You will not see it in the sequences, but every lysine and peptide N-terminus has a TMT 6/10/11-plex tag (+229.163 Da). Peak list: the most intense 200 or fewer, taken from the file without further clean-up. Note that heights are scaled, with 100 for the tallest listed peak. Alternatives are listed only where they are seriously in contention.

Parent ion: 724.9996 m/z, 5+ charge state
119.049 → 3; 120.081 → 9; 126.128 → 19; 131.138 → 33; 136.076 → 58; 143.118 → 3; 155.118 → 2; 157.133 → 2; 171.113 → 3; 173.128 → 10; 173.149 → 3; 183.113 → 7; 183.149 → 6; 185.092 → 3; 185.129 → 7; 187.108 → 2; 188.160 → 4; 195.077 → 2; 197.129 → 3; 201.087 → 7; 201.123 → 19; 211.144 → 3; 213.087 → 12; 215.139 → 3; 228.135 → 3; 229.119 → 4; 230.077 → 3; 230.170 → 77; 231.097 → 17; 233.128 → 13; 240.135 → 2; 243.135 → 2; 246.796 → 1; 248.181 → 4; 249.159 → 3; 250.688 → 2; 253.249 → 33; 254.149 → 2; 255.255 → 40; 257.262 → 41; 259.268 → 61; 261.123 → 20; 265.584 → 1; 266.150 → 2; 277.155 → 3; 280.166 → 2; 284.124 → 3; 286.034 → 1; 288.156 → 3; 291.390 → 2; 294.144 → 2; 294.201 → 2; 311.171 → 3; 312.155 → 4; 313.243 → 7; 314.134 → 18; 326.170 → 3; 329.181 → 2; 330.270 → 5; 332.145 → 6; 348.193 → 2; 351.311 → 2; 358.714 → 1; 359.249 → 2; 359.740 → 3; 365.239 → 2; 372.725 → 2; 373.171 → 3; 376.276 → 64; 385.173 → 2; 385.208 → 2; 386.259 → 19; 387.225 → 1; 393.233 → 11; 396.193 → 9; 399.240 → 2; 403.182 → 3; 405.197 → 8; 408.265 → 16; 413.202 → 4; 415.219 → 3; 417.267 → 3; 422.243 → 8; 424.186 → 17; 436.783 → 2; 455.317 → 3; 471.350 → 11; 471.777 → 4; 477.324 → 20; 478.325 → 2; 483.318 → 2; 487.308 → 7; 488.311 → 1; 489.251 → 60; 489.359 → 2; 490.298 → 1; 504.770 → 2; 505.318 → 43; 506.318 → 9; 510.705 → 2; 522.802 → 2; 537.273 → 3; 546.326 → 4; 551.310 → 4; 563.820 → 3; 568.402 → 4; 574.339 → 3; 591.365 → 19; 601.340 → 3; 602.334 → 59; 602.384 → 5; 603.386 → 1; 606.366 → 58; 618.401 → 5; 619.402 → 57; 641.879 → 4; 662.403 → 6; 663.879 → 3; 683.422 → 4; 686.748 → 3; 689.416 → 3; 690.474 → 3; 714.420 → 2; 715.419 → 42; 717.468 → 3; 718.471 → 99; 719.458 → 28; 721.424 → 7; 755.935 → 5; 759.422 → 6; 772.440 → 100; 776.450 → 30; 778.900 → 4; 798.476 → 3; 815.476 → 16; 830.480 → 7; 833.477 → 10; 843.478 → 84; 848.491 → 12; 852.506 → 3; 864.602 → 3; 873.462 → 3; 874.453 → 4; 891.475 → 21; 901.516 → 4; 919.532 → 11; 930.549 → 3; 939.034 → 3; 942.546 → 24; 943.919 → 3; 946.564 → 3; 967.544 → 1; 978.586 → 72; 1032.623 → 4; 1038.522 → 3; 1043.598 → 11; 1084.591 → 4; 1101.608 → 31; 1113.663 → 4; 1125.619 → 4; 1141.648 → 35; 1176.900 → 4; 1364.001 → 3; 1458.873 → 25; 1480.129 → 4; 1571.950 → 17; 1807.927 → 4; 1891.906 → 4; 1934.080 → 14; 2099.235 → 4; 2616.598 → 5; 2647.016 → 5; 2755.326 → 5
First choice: GSDILGAVTETVSDIGSSMIKPIDNANTK
Match confidence: very strong
PTMs: only the fixed ones
Precursor error: +0.8 ppm
Neutral mass: 3619.962 Da
Residues whose order the peaks leave open: G1-D3, E10-I15, S17-M19, P22-I23
Marked peaks:
  126.128 reporter ion
  131.138 reporter ion
  228.135 GAV internal
  230.170 whole tag
  288.156 TVS internal
  314.134 TET-H2O internal
  326.170 PID internal
  329.181 GAVT internal
  332.145 TET internal
  359.249 y1-NH3
  373.171 SDIG internal
  376.276 y1
  403.182 TVSD internal
  415.219 VSDI internal
  477.324 y2
  478.325 y2 isotope
  489.251 b3
  551.310 y8++
  568.402 IKP internal
  574.339 y3-NH3
  591.365 y3
  602.334 b4
  662.403 y4
  715.419 b5
  721.424 y9-NH3++
  759.422 y5-NH3
  772.440 b6
  776.450 y5
  843.478 b7
  873.462 y6-H2O
  874.453 y6-NH3
  891.475 y6
  939.034 y13++
  942.546 b8
  967.544 y14++
  1043.598 b9
  1084.591 y8-NH3
  1101.608 y8
  1458.873 y9
  1571.950 y10
  1934.080 y14
Probably mixed in: YILVPYYLAELTEK, 3+, precursor 725.09. Ions: y2 505.318, b2 506.318, y3 606.366, b3 619.402, b4 718.471, y5 848.491, y6 919.532, b6 978.586, b7 1141.648

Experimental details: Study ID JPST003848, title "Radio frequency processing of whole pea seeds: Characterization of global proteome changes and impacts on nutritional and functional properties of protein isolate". Organism of origin: Lathyrus oleraceus subsp. oleraceus. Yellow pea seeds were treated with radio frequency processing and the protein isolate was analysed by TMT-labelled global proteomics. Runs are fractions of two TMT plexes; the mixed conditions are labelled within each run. Proteolysis was carried out with trypsin. Measured on Q Exactive.